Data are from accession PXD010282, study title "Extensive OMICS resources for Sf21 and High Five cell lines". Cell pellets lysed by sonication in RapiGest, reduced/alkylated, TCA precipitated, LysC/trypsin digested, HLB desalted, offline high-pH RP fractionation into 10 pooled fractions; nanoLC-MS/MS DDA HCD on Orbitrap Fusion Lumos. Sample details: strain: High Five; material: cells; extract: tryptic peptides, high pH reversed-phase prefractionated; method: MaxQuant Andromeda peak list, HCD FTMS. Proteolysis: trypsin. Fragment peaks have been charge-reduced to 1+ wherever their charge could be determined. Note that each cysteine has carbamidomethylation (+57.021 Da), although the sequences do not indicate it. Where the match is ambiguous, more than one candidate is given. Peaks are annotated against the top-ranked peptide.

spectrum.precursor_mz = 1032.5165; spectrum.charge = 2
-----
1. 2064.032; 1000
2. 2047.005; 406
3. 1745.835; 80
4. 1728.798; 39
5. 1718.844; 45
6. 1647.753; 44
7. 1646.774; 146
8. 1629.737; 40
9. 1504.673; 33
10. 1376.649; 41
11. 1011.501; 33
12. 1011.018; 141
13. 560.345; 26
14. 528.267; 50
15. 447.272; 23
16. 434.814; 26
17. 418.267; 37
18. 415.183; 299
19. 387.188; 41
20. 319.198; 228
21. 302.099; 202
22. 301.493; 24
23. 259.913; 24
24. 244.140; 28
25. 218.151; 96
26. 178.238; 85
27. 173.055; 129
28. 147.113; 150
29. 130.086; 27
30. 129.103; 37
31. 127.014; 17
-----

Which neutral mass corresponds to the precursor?
By the relation M = (m/z − 1.00728) × 2, M is 2063.018 Da.

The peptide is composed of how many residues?
Length: 18 residues.

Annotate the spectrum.
147.113 y1 +K | 218.151 y2 +A | 319.198 y3 +T | 418.267 y4 +V | 560.345 y6 +AA | 173.055 b1 +(+43.01)-E | 302.099 b2 +E | 415.183 b3 +L | 528.267 b4 +L | 1646.774 b14 | 1745.835 b15 +V | 129.103 y1-H2O | 130.086 y1-NH3 | 1629.737 b14-NH3 | 1728.798 b15-NH3 | 387.188 a3 | 2064.032 precursor

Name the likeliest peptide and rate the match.
(+43.01)-EELLQTFAREDEAAVTAK
Estimated confidence: 0.90